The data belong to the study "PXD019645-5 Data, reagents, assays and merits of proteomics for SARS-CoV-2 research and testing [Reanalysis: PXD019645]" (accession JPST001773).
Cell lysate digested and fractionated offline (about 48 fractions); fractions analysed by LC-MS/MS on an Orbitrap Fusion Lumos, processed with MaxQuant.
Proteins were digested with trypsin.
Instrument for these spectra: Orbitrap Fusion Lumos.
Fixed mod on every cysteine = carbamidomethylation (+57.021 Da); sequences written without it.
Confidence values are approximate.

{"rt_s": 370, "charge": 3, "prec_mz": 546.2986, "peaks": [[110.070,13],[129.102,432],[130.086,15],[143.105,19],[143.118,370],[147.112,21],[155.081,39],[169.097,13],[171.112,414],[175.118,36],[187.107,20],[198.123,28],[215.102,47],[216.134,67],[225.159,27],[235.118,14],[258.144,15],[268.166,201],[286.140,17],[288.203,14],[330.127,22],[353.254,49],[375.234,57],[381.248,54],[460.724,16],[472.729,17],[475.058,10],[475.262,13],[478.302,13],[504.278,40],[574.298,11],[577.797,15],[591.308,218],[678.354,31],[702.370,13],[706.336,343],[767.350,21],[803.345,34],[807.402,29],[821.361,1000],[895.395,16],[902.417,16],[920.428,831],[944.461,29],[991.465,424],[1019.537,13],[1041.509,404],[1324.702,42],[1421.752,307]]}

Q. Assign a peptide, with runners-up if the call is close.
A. SKPGLLPHEFQQQK [99%]

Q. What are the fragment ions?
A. y1 147.112; y5 678.354; y6 807.402; y7 944.461; y7^2 472.729; y8 1041.509; y9^2 577.797; y11 1324.702; y12 1421.752; b2 216.134; y1-H2O 129.102; y1-NH3 130.086; y2-NH3 258.144; y12-H2O^2 702.370; b2-H2O 198.123; imm. H 110.070

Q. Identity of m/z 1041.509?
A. Assignment for m/z 1041.509: y8, i.e. the last 8 residues (PHEFQQQK), charge 1+.

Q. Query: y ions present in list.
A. y1, y5, y6, y7, y8, y9, y11 and y12.